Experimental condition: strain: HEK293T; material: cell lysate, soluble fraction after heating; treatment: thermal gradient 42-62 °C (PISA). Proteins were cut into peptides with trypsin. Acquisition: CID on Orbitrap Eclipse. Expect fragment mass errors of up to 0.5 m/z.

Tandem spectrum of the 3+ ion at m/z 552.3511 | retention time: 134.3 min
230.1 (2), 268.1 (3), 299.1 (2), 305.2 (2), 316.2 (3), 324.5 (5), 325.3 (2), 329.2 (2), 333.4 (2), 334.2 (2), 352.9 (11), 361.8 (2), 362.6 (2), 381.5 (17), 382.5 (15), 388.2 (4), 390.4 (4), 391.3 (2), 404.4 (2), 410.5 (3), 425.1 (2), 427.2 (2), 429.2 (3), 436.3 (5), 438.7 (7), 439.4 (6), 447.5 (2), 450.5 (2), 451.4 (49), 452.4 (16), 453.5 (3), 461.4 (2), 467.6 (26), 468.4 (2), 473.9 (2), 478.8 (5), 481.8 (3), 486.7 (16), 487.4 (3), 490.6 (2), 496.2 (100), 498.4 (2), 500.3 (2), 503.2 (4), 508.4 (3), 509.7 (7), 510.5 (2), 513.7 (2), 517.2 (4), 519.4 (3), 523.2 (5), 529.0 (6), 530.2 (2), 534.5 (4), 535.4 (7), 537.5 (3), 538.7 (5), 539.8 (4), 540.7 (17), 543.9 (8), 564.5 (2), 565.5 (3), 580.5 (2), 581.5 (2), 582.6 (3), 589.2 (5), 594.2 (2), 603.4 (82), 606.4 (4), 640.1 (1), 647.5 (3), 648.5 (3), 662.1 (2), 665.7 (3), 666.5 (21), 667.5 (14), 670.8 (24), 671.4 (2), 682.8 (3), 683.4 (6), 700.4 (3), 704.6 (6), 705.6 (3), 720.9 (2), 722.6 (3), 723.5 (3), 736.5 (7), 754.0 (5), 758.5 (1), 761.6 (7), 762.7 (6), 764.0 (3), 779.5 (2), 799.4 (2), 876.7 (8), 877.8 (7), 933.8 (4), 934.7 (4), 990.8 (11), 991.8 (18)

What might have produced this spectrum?
[TMTpro]-TIFPLGGLTK[TMTpro] (almost certain)

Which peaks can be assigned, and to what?
m/z 451.4: y1
m/z 722.6: y4
m/z 519.4: b2
m/z 666.5: b3
m/z 876.7: b5
m/z 933.8: b6
m/z 467.6: b6++
m/z 990.8: b7
m/z 496.2: b7++
m/z 381.5: y5-H2O++
m/z 486.7: y7-H2O++ or b7-H2O++
m/z 452.4: y1 isotope

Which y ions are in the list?
y1 and y4.

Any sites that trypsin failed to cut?
No missed sites.

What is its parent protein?
Mitochondrial tRNA-specific 2-thiouridylase 1 (TRMU, O75648), residues 188 to 197.